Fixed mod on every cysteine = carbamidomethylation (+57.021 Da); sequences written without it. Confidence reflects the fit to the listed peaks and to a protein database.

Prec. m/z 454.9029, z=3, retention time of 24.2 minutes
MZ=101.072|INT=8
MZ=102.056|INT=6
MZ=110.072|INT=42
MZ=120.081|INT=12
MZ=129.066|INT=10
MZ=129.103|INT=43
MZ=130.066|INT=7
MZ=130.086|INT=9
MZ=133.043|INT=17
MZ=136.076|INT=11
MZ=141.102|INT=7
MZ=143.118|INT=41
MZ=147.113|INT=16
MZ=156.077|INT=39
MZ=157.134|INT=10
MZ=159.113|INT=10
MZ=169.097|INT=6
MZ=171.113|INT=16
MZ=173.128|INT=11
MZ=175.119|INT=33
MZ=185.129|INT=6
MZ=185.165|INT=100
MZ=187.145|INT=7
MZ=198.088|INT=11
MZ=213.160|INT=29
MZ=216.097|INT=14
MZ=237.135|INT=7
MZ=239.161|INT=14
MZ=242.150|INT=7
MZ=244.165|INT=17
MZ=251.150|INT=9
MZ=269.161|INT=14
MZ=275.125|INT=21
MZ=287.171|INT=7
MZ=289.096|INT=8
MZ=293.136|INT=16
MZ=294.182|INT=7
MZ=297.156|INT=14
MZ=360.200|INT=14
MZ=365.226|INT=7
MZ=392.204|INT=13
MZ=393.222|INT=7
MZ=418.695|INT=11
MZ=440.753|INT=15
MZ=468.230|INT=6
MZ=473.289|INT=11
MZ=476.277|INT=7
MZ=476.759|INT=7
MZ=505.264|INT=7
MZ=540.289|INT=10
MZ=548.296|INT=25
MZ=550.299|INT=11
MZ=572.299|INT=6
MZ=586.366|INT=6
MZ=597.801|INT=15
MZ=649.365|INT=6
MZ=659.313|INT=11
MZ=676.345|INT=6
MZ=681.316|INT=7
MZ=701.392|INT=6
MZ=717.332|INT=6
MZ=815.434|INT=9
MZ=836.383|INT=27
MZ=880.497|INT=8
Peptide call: LVAGSVCQGVVHH
P(correct): 0.99
Could also be: n/a
Mods: only the fixed ones | Theoretical neutral mass: 1361.6874 Da | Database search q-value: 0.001 | Organism: Frankia alni | Measured neutral mass: 1361.687 Da | Specificity: one end was not made by the enzyme | Order not shown by the fragments: L1-V2, A3-S5, C7-Q8, G9-V10
What each peak is:
m/z 156.077: y1
m/z 293.136: y2
m/z 392.204: y3
m/z 548.296: y5
m/z 836.383: y7
m/z 418.695: y7^2
m/z 468.230: y8^2
m/z 213.160: b2
m/z 275.125: y2-H2O
m/z 185.165: a2
m/z 198.088: int AGS-H2O
m/z 216.097: int AGS
m/z 393.222: int GVVH
m/z 101.072: immonium Q
m/z 110.072: immonium H
m/z 133.043: immonium C(cam)

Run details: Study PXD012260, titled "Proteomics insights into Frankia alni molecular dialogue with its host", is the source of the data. Species of origin: Frankia alni ACN14a. Proteins briefly run into SDS-PAGE, excised as a single band, trypsin-digested; peptides analysed by nanoLC-MS/MS on a Q Exactive HF. The sample: strain: ACN14a. Digestion: trypsin.